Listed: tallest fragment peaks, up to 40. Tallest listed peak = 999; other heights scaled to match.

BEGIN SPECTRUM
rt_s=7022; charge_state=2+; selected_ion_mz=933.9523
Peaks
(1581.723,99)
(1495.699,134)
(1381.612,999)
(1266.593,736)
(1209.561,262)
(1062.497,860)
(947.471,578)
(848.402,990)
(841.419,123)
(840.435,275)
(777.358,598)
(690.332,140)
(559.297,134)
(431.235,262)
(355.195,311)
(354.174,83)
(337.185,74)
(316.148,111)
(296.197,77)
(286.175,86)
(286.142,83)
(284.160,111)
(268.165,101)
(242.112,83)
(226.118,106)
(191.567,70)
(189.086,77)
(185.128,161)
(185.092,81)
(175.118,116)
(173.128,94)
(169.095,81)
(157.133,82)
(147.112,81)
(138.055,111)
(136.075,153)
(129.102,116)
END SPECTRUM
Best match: IATSLDGFDVASMQQQR
Match probability: 99%
Mods: none
Molecular formula: C78H127N23O28S
Calculated mass: 1865.8942 Da
Explained intensity: 78%
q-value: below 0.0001
Matched peaks: a2 = 157.133, y1 = 175.118, b2 = 185.128, int(TS) = 189.086, b3-H2O = 268.165, b3 = 286.175, int(SLD) = 316.148, b4-H2O = 355.195, y3 = 431.235, y4 = 559.297, y5 = 690.332, y6 = 777.358, y7 = 848.402, y8 = 947.471, y9 = 1062.497, y10 = 1209.561, y11 = 1266.593, y12 = 1381.612, y14 = 1581.723

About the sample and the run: Species listed for the study: Macaca mulatta and Rattus norvegicus. Recorded for this sample: material: dorsolateral prefrontal cortex; time: 15.5 years of age; age group: young; extract: heat-stable fraction, total lysate (unenriched). The digestion used trypsin. The peptides were measured on Q Exactive.